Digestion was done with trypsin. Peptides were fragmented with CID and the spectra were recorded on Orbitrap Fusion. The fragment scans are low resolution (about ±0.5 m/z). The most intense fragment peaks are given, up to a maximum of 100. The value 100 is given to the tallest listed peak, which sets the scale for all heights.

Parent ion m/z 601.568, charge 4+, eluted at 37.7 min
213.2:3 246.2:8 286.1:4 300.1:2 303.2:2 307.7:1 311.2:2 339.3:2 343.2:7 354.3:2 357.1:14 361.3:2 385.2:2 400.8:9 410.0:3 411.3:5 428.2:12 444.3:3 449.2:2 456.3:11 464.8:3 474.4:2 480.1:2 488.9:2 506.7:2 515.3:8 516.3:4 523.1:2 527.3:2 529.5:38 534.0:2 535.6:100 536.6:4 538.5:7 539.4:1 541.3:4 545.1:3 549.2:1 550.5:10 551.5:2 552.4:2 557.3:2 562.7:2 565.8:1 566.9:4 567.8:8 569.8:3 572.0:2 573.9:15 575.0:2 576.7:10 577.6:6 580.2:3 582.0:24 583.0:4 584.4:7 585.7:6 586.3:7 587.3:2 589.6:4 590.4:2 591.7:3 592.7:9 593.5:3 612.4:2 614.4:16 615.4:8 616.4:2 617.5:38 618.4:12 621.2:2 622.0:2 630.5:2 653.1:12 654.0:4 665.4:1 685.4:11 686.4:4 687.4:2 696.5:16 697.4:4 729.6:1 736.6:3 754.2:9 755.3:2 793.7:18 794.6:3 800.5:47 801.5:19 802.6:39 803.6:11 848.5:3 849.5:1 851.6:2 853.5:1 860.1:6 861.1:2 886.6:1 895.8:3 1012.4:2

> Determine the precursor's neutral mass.
2402.243 Da, the result of (m/z minus 1.00728) times 4.

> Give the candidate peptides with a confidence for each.
* KVESAVADPDSAASVQPAYVDRK, high, 99%

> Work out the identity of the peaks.
535.6: y15³⁺
800.5: b8
802.6: y15²⁺
617.5: y11²⁺
582.0: y10²⁺
801.5: b8 isotope
614.4: b6
696.5: y13²⁺
573.9: y16³⁺
357.1: b3
653.1: y12²⁺
685.4: b7
550.5: b11²⁺
576.7: b12-H2O²⁺
400.8: b8²⁺
754.2: y14²⁺
515.3: b5
615.4: b6 isotope
860.1: y16²⁺
686.4: b7 isotope
516.3: b5 isotope
444.3: b4
848.5: y7
849.5: y7 isotope